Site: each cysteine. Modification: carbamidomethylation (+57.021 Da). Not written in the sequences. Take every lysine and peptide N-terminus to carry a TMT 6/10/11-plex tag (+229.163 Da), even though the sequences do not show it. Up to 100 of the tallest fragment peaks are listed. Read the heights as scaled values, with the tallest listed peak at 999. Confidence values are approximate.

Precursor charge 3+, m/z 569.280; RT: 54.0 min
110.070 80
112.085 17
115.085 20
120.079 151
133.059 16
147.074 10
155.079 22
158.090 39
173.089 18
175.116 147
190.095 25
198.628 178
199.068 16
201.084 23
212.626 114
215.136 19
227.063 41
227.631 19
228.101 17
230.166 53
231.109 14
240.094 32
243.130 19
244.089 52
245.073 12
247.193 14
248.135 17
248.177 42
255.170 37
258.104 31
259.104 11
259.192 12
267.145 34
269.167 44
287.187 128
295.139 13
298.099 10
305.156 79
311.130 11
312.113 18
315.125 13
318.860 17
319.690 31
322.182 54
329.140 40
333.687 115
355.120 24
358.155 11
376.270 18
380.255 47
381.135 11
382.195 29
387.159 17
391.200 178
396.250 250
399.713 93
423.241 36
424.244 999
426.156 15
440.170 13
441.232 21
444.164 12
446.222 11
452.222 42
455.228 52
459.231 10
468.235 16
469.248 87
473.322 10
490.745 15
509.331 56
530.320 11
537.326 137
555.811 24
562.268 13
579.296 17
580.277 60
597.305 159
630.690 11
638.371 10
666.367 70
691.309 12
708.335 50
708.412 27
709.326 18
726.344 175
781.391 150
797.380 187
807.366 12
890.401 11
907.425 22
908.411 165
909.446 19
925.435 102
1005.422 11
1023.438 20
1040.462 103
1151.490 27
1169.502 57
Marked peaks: imm. H (110.070) | imm. R-NH3 (112.085) | imm. F (120.079) | y1-NH3 (158.090) | internal AE-CO (173.089) | y1 (175.116) | internal AE (201.084) | b2^2+ (212.626) | internal IE-CO (215.136) | internal ED-H2O (227.063) | tag ion (230.166) | internal EQ-H2O (240.094) | internal IE (243.130) | internal DQ (244.089) | internal ED (245.073) | internal EQ (258.104) | a1 (259.192) | internal FF-CO (267.145) | b3^2+ (269.167) | b1 (287.187) | internal FF (295.139) | y2-NH3 (305.156) | internal QAE-H2O (311.130) | internal DQA (315.125) | y2 (322.182) | internal QAE (329.140) | b4^2+ (333.687) | internal IED (358.155) | b5-H2O^2+ (382.195) | b5^2+ (391.200) | a2 (396.250) | b2 (424.244) | internal EDQA (444.164) | b6-H2O^2+ (446.222) | y3-NH3 (452.222) | b6^2+ (455.228) | y3 (469.248) | b7^2+ (490.745) | a3 (509.331) | b3 (537.326) | y4-H2O (579.296) | y4-NH3 (580.277) | y4 (597.305) | a4 (638.371) | b4 (666.367) | y5-H2O (708.335) | y5-NH3 (709.326) | y5 (726.344) | b5 (781.391) | y6 (797.380) | y7-H2O (907.425) | y7-NH3 (908.411) | b6 (909.446) | y7 (925.435) | y8-NH3 (1023.438) | y8 (1040.462) | y9-H2O (1151.490) | y9 (1169.502)
Top candidate: GHIEDQAEQFFR
Confidence: almost certain
Mods: only the fixed ones | Molecular formula: C73[13C]4H113N20[15N]O23 | Bonds covered: 11 of 11 | Source protein: GPI-anchor transamidase (Pigk, Q9CXY9) | Protein positions: 28-39 | Cleavage: one end was not made by the enzyme | Residues the ladder does not order: none

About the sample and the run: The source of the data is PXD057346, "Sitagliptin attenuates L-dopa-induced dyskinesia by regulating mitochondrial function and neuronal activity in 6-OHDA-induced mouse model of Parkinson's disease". This one is from Mus musculus. Experimental condition: run type: fraction series; material: striatum; mixed conditions: vehicle + L-dopa and sitagliptin + L-dopa; fraction: fraction 09. Proteins were subjected to digestion with trypsin. Spectra were acquired by HCD fragmentation; the instrument was Orbitrap Exploris 240.